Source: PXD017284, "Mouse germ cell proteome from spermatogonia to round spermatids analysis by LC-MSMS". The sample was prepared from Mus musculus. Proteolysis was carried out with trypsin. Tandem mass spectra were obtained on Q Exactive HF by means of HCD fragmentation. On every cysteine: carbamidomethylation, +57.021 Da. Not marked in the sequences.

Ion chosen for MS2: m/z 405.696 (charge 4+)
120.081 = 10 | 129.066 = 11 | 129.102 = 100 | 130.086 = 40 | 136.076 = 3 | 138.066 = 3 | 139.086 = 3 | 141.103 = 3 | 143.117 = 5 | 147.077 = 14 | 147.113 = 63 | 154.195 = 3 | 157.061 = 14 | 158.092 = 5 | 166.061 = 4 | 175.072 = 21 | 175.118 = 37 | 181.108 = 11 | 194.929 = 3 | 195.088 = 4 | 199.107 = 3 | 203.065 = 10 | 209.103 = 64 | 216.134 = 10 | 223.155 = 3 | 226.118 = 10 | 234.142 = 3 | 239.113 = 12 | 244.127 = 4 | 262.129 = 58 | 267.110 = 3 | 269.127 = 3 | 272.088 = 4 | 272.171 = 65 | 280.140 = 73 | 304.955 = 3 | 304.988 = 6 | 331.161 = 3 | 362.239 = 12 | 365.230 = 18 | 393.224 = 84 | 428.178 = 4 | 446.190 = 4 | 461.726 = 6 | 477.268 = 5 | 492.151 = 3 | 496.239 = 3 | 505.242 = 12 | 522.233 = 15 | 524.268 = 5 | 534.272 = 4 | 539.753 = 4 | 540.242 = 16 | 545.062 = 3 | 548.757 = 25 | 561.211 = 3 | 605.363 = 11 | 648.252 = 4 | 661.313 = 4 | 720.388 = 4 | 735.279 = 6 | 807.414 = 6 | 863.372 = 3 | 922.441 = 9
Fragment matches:
y1 +K: 147.113
y3 +SK: 362.239
y4 +D: 477.268
y5 +K: 605.363
y6 +D: 720.388
y7 +S: 807.414
y8 +D: 922.441
y8++: 461.726
y9++ +S: 505.242
y10++ +S: 548.757
b2 +HA: 209.103
b3 +A: 280.140
b4 +L: 393.224
b5 +M: 524.268
y1-H2O: 129.102
y1-NH3: 130.086
y9-H2O++: 496.239
y10-H2O++: 539.753
y10-NH3++: 540.242
b3-H2O: 262.129
a2: 181.108
a4: 365.230
SS-CO internal: 147.077
SS-H2O internal: 157.061
SS internal: 175.072
SD internal: 203.065
SK internal: 216.134
DK internal: 244.127
SDK internal: 331.161
DSDK internal: 446.190
Top hit: HAALMSSDSDKDSKK (confidence 99%)
Mods: none
Chemical formula: C65H110N20O26S
Share of listed intensity explained: 73%
Bond coverage: 12 of 14
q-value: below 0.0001
Organism: Mus musculus
Measured neutral mass: 1618.755 Da